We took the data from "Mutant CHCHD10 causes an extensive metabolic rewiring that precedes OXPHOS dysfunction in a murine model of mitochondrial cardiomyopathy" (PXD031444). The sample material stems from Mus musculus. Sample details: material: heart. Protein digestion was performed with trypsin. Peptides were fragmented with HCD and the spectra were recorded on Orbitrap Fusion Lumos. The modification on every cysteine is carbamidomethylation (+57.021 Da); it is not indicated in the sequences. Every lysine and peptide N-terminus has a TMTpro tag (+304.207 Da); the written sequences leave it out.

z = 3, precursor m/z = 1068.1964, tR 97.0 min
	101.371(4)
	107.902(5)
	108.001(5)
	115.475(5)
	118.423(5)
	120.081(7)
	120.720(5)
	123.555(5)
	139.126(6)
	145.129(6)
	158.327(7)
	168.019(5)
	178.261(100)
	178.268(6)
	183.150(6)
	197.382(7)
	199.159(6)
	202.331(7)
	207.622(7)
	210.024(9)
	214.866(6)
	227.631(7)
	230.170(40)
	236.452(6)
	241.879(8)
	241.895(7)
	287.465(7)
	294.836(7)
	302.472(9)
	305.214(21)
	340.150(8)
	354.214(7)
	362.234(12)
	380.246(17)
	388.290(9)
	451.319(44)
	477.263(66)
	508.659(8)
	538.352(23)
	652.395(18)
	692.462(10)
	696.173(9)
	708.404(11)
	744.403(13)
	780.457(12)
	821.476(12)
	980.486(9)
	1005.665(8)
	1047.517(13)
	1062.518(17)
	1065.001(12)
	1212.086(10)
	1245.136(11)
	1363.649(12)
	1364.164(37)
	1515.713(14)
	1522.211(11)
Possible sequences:
1. GN[Deamidated]SSESIEAIREYEEEFFQNSK, very likely, 90%
PTMs: deamidation on N2
Chemical formula: C127[13C]14H214N30[15N]4O50
Share of listed intensity explained: 36%
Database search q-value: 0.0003
Precursor neutral mass: 3201.567 Da
Order not fixed by the main ion series: S3-I7, A9-E16
Marked peaks:
* 120.081 = Imm-F
* 305.214 = whole tag
* 362.234 = b1+
* 451.319 = y1+
* 477.263 = b2+
* 538.352 = y2+
* 652.395 = y3+
* 780.457 = y4+
* 980.486 = b7+
* 1047.517 = y14++
* 1062.518 = prec-NH3+++
* 1065.001 = b16++
* 1212.086 = b18++
* 1363.649 = y20++